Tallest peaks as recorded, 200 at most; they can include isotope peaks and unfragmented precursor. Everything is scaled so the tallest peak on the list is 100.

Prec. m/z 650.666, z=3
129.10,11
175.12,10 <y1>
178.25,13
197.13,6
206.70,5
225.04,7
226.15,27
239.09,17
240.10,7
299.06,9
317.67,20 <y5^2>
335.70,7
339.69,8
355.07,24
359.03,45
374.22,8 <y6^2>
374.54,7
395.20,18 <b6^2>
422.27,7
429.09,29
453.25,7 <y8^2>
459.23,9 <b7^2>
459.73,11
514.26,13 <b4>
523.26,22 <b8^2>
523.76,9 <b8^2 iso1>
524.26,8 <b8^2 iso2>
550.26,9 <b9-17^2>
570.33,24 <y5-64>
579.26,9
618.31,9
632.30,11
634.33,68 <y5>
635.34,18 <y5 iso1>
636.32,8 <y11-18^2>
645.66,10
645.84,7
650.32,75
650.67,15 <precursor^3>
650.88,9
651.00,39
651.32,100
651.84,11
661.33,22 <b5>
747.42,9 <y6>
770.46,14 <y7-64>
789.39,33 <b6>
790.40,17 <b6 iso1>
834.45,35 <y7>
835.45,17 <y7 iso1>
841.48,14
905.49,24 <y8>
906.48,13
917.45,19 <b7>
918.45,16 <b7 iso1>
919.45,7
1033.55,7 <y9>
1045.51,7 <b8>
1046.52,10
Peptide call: VREEFQQQASLPSM(+15.99)KR 0.99
Molecular formula: C82H136N26O27S; Calculated mass: 1948.9789 Da; Matched intensity: 46%; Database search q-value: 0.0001

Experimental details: Sample conditions: organism: Saccharomyces cerevisiae. The sample was digested using trypsin. These are HCD spectra.